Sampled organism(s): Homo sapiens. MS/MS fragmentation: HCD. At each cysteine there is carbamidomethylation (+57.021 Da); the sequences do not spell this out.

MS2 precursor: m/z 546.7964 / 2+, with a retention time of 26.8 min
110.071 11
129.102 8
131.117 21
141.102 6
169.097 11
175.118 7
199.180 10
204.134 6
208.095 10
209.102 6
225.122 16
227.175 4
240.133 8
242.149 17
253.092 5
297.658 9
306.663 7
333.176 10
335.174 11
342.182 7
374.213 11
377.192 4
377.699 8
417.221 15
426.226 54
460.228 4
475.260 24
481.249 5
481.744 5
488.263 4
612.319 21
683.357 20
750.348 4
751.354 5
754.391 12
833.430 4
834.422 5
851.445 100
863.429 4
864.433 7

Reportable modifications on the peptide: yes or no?
No.

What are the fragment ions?
m/z 175.12: y1
m/z 374.21: y4
m/z 475.26: y5
m/z 612.32: y6
m/z 306.66: y6++
m/z 683.36: y7
m/z 342.18: y7++
m/z 754.39: y8
m/z 377.70: y8++
m/z 851.45: y9
m/z 426.23: y9++
m/z 242.15: b2
m/z 297.66: y6-H2O++
m/z 333.18: y7-H2O++
m/z 833.43: y9-H2O
m/z 834.42: y9-NH3
m/z 417.22: y9-H2O++
m/z 481.25: y10-H2O++
m/z 481.74: y10-NH3++
m/z 225.12: b2-NH3
m/z 141.10: internal-PA-CO
m/z 169.10: internal-PA
m/z 209.10: internal-AH
m/z 240.13: internal-PAA
m/z 377.19: internal-PAAH
m/z 110.07: H immonium

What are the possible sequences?
LQPAAHTGAAR (prob. 99%)

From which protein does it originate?
Interleukin-1 receptor type 2 (IL1R2, P27930), residues 16 to 26.

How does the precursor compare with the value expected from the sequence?
The calculated m/z is 546.7991, so the error is -4.9 ppm.

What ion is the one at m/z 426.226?
What appears at m/z 426.226 is y9++, namely the last 9 residues (PAAHTGAAR), charge 2+.